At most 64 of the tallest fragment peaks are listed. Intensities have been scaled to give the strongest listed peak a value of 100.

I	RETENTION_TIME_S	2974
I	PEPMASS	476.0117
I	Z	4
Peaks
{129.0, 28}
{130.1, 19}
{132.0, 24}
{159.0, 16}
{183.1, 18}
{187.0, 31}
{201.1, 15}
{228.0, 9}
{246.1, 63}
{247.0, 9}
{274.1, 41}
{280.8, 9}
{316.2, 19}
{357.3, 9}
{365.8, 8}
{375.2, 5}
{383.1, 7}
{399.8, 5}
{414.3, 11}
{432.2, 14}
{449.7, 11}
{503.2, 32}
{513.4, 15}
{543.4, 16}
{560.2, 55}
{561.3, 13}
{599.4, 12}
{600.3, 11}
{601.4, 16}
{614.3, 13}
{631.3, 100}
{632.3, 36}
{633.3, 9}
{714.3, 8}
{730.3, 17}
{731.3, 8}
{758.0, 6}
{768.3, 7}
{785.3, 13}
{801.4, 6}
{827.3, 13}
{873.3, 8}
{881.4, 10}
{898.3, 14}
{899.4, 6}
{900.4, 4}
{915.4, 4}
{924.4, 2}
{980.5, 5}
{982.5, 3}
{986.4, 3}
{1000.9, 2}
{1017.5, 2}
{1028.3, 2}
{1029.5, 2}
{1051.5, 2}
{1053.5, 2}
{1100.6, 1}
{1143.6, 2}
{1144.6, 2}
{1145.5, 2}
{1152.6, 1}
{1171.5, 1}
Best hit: SWINEKDINAVAGSLRK
ID confidence: 99%
Theoretical neutral mass: 1900.0167 Da
Precursor mass error: +0.5 ppm
Matched intensity: 60%
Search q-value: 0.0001
Matched peaks:
- y4, 503.2
- y5 +G, 560.2
- y5 2+, 280.8
- y6 +A, 631.3
- y6 2+, 316.2
- y7 2+ +V, 365.8
- y8 +A, 801.4
- y9 +N, 915.4
- y11 +DI, 1143.6
- y14 2+ +NEK, 758.0
- y15 3+ +I, 543.4
- b2 +SW, 274.1
- b7, 873.3
- b8 +I, 986.4
- b10 +NA, 1171.5
- y1-H2O, 129.0
- y6-NH3, 614.3
- a2, 246.1
- y7 or a6, 730.3
- y16-H2O 2+ or y9-NH3, 898.3
- W immonium, 159.0
- y5 13C, 561.3
- y6 13C, 632.3
- y11 13C, 1144.6

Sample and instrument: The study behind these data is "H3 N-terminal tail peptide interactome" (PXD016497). Source species: Xenopus laevis. Recorded for this sample: material: egg extract; extract: biotinylated H3.3 N-terminal tail peptide pull-down, streptavidin beads. Proteolytic enzyme: trypsin. Instrument = Orbitrap Fusion; fragmentation = HCD. Expect fragment mass errors of up to 0.5 m/z.